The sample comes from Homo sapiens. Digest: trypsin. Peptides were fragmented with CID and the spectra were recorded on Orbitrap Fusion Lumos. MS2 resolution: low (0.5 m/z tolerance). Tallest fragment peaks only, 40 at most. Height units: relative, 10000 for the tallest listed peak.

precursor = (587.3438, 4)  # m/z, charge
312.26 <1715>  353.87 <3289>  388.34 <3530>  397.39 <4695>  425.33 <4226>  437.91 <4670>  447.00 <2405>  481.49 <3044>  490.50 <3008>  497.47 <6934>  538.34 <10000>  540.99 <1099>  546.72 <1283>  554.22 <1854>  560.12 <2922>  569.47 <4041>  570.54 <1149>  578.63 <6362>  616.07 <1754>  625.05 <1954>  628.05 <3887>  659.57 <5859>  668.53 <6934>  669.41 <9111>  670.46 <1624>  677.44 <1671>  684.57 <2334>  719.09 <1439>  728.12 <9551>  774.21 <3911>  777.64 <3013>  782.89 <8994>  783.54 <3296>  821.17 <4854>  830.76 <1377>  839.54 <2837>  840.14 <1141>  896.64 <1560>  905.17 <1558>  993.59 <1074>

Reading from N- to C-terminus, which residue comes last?
Residue: arginine (R).

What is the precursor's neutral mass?
It is 2345.346 Da, since (m/z − 1.00728) × 4 gives that value.

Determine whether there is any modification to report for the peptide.
Modified: yes (a TMT 6/10/11-plex tag on the N-terminus).

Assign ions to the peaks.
{"y2": 312.26, "b4++": 353.87, "b5++": 397.39, "y3": 425.33, "b6++": 447.00, "b7++": 490.50, "y8++": 497.47, "y4": 538.34, "y9++": 540.99, "b3": 569.47, "b3 isotope": 570.54, "b10-H2O++ or y17-H2O+++": 625.05, "y11++": 628.05, "y5": 669.41, "y5 isotope": 670.46, "b11++": 677.44, "y12++": 684.57, "y13++": 728.12, "y14++": 777.64, "b13++": 782.89, "y15++": 821.17, "b14-H2O++": 830.76, "b14++": 839.54, "y7": 896.64, "b15++": 905.17, "y8": 993.59}

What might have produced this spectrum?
{"[TMT6plex]-ILIHSVSLSSSPNIMLLHR": "99%"}

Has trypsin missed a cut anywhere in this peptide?
The peptide contains none.